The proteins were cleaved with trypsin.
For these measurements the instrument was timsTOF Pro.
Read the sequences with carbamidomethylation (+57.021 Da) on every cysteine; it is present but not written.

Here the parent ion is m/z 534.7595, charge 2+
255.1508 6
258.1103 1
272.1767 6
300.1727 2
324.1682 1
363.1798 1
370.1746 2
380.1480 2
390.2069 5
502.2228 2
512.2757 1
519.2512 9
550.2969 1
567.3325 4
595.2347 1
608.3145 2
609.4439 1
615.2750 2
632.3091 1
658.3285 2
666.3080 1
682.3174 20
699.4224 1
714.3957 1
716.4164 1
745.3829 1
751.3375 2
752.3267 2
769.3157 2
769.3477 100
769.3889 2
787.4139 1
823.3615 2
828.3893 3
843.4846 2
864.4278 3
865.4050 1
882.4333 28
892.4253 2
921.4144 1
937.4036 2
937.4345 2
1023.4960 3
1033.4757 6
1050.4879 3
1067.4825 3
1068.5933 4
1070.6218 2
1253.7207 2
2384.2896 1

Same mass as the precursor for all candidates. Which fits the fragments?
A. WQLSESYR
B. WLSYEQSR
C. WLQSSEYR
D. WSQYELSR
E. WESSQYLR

Answer: B

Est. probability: 0.99
Fragment assignments: 390.2069 y3 | 519.2512 y4 | 682.3174 y5 | 769.3477 y6 | 882.4333 y7 | 300.1727 b2 | 502.2228 y4-NH3 | 751.3375 y6-H2O | 752.3267 y6-NH3 | 864.4278 y7-H2O | 865.4050 y7-NH3 | 272.1767 a2 | 258.1103 int(EQ) | 380.1480 int(SYE)